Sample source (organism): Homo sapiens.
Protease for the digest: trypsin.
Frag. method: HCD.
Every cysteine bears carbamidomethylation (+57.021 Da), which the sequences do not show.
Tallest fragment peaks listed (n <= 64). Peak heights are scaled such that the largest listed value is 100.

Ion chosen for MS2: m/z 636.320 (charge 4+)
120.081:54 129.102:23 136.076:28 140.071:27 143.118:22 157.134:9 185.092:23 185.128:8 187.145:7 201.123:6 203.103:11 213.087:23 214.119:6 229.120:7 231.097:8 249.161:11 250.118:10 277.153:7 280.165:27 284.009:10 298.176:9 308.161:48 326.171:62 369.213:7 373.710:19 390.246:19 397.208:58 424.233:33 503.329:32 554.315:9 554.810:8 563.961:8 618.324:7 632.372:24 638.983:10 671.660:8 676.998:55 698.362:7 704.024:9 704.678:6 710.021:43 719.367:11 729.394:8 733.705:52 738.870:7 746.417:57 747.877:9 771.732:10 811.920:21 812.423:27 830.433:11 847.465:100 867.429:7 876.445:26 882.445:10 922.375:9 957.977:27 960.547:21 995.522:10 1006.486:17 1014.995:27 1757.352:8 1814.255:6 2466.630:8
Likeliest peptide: ETLAVNYEKEEEFLTNELSRK [0.99]
Mods: none | Chemical formula: C111H176N28O40 | Source protein: Coiled-coil domain-containing protein 6 (CCDC6, Q16204) | Protein positions: 128-148 | Residues whose order the peaks leave open: E1-T2, S19-K21
Matched peaks: 120.081 (imm F), 129.102 (y1-H2O), 136.076 (imm Y), 157.134 (int. LA-CO), 185.128 (int. LA), 201.123 (int. LS), 203.103 (a2), 213.087 (b2-H2O), 214.119 (int. VN), 231.097 (b2), 326.171 (b3-H2O), 373.710 (y6²⁺), 390.246 (y3), 397.208 (b4-H2O), 424.233 (y7²⁺), 503.329 (y4), 554.315 (y9²⁺), 632.372 (y5), 638.983 (y15³⁺), 676.998 (y16³⁺), 710.021 (y17³⁺), 729.394 (y6-NH3), 733.705 (y18³⁺), 738.870 (y12-H2O²⁺), 746.417 (y6), 747.877 (y12²⁺), 811.920 (y13²⁺), 812.423 (y13²⁺ iso1), 830.433 (y7-NH3), 847.465 (y7), 867.429 (y14-H2O²⁺), 876.445 (y14²⁺), 957.977 (y15²⁺), 960.547 (y8), 1006.486 (y16-NH3²⁺), 1014.995 (y16²⁺)